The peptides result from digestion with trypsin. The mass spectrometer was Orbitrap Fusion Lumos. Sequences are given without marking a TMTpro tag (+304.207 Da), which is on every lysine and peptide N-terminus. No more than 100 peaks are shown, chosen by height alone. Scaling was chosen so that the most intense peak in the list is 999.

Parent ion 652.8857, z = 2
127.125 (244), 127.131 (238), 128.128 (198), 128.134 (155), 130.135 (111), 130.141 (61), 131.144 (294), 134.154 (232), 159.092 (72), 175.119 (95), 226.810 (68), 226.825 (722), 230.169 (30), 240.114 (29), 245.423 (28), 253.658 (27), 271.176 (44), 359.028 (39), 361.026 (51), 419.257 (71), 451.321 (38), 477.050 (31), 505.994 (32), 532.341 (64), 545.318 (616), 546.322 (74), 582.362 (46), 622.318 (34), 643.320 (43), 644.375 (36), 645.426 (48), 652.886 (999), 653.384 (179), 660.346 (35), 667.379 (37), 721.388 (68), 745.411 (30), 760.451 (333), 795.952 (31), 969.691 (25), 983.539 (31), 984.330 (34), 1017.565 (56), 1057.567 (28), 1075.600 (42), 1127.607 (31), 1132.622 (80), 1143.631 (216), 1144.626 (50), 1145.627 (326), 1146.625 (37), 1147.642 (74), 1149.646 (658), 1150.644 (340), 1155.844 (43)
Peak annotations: {"175.119": "y1", "545.318": "y4", "660.346": "y5", "419.257": "b1", "532.341": "b2", "645.426": "b3", "760.451": "b4", "1017.565": "b6", "271.176": "y2-17", "643.320": "y5-17", "644.375": "precursor-17^2+", "652.886": "precursor^2+", "159.092": "W immonium", "127.125": "tag reporter", "127.131": "tag reporter", "128.128": "tag reporter", "128.134": "tag reporter", "130.135": "tag reporter", "130.141": "tag reporter", "131.144": "tag reporter", "134.154": "tag reporter", "546.322": "y4 M+1", "653.384": "precursor^2+ M+1"}
Plausible peptides:
  NILDWALR [99%]
Modified residues: only the fixed ones
Molecular formula: C54[13C]7H98N14[15N]2O15
Theoretical neutral mass: 1303.7573 Da
Intensity explained: 56%
Cleavages seen: 6 of 7